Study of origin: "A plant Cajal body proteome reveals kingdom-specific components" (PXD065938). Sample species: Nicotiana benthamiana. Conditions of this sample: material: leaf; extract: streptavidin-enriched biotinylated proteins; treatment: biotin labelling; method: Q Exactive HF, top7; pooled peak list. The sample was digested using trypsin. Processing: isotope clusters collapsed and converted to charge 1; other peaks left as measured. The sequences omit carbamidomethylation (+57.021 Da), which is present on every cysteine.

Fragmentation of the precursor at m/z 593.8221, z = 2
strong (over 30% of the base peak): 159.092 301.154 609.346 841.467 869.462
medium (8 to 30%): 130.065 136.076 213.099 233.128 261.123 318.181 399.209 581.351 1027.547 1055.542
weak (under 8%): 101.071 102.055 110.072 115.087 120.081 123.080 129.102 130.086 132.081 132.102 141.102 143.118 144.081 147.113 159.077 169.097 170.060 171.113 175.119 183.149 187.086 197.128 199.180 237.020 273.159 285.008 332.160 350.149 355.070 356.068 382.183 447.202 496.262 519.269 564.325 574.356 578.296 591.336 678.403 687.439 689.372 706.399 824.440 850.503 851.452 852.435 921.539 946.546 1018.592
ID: QNRPIPYWI
Estimated probability: 99%
Not ruled out: none
Elemental formula: C57H83N15O13; Calculated monoisotopic mass: 1185.6295 Da; Precursor mass error: +0.1 ppm; Intensity explained: 70%; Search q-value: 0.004; Neutral mass: 1185.630 Da; Order not fixed by the main ion series: Q1-R3
Labelled peaks:
| m/z | ion |
|---|---|
| 159.092 | immonium W |
| 869.462 | b7 |
| 841.467 | a7 |
| 609.346 | b5 |
| 581.351 | a5 |
| 318.181 | y2 |
| 261.123 | internal-PY |
| 233.128 | internal-PY-CO |
| 1055.542 | b8 |
| 1027.547 | a8 |
| 136.076 | immonium Y |
| 399.209 | b3 |
| 852.435 | b7-NH3 |
| 447.202 | internal-PYW |
| 132.102 | y1 |
| 706.399 | b6 |
| 350.149 | internal-YW |
| 578.296 | y4 |
| 382.183 | b3-NH3 |
| 851.452 | b7-H2O |
| 689.372 | b6-NH3 |
| 591.336 | b5-H2O |
| 678.403 | a6 |
| 101.071 | a1 |
| 496.262 | b4 |
| 519.269 | b8-H2O^2 |